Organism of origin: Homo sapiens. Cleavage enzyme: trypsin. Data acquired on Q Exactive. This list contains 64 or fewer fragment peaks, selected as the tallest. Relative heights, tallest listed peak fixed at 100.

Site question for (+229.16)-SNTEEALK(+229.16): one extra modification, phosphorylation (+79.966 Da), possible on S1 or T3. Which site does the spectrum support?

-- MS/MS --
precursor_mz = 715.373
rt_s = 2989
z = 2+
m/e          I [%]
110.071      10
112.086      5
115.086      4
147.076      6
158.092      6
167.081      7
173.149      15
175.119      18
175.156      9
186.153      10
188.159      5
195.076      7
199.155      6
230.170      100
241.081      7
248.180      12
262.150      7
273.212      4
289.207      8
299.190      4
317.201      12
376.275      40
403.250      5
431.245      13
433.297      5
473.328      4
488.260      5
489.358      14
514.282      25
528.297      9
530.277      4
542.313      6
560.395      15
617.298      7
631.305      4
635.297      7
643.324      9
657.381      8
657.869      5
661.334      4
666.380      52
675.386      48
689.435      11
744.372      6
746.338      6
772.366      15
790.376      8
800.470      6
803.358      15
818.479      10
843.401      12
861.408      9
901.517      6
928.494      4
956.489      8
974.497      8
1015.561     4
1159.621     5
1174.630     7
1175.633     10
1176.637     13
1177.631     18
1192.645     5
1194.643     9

The site turns out to be T3: (+229.16)-SNT(+79.97)EEALK(+229.16). The ion evidence from b(1) at 317.201 and b(2) at 431.245 matches a modified T3 and not a modification on S1.

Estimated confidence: high, 99%
Identified fragments: 230.170 tag ion | 289.207 a(1) | 317.201 b(1) | 376.275 y(1) | 403.250 a(2) | 431.245 b(2) | 489.358 y(2) | 514.282 b(3)-H3PO4 | 560.395 y(3) | 643.324 b(4)-H3PO4 | 666.380 parent-H3PO4(2+) | 689.435 y(4) | 772.366 b(5)-H3PO4 | 800.470 y(5)-H2O | 818.479 y(5) | 843.401 b(6)-H3PO4 | 901.517 y(6)-H3PO4 | 956.489 b(7)-H3PO4 | 1015.561 y(7)-H3PO4